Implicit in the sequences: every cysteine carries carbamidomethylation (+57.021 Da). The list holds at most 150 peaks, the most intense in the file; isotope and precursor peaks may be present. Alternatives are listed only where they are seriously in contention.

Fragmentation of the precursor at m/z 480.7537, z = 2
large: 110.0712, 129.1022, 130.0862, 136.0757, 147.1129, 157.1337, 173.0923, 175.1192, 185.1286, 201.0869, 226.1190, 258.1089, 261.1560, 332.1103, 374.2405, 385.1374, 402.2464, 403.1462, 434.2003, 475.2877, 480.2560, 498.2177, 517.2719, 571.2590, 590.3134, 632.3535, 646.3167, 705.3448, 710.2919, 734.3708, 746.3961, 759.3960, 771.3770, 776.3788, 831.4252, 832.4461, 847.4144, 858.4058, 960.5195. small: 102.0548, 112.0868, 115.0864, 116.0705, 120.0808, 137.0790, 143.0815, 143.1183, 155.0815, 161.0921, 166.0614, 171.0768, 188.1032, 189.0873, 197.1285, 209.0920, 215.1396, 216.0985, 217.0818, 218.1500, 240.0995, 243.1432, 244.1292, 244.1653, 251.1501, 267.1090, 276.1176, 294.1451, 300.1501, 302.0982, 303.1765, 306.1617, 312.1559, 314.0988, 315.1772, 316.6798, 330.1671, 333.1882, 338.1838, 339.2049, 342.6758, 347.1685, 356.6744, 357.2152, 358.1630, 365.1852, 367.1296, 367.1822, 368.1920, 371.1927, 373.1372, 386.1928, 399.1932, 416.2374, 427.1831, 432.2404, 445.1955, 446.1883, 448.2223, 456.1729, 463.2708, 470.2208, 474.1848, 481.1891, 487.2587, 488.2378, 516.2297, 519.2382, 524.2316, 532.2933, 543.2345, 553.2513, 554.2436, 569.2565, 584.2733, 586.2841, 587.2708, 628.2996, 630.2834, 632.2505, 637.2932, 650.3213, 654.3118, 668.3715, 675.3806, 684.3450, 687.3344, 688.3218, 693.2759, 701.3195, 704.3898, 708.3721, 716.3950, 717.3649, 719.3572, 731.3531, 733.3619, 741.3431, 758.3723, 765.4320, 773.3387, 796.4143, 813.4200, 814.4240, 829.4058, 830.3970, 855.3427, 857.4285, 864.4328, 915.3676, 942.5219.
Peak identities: 147.1129 (y1 +K), 261.1560 (y2 +N), 374.2405 (y3 +L), 475.2877 (y4 +T), 590.3134 (y5 +D), 705.3448 (y6 +D), 776.3788 (y7 +A), 847.4144 (y8 +A), 185.1286 (b2 +LA), 371.1927 (b4 +AD), 587.2708 (b6 +DT), 129.1022 (y1-H2O), 130.0862 (y1-NH3), 243.1432 (y2-H2O), 244.1292 (y2-NH3), 357.2152 (y3-NH3), 687.3344 (y6-H2O), 688.3218 (y6-NH3), 758.3723 (y7-H2O), 829.4058 (y8-H2O), 830.3970 (y8-NH3), 569.2565 (b6-H2O), 157.1337 (a2), 258.1089 (internal AAD), 302.0982 (internal ADD), 312.1559 (internal DTL-H2O), 314.0988 (internal DDT-H2O), 330.1671 (internal DTL), 332.1103 (internal DDT), 373.1372 (internal AADD), 403.1462 (internal ADDT), 445.1955 (internal DDTL)
Peptide call: LAADDTLNK
Reliability: 0.99
Alternatives: none found
Formula: C40H69N11O16 | Mass error: +0.5 ppm | Intensity explained: 40% | Bond coverage: 8 of 8 | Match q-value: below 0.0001 | Order taken from the database: none

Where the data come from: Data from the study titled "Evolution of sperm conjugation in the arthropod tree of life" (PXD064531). Sample conditions: organism: Cuerna striata; material: spermatostyles (pooled from several males); extract: SDS-PAGE gel slice, in-gel tryptic digest; fraction: gel slice 2. Proteins were subjected to digestion with trypsin. Instrument for these spectra: Orbitrap Fusion Lumos.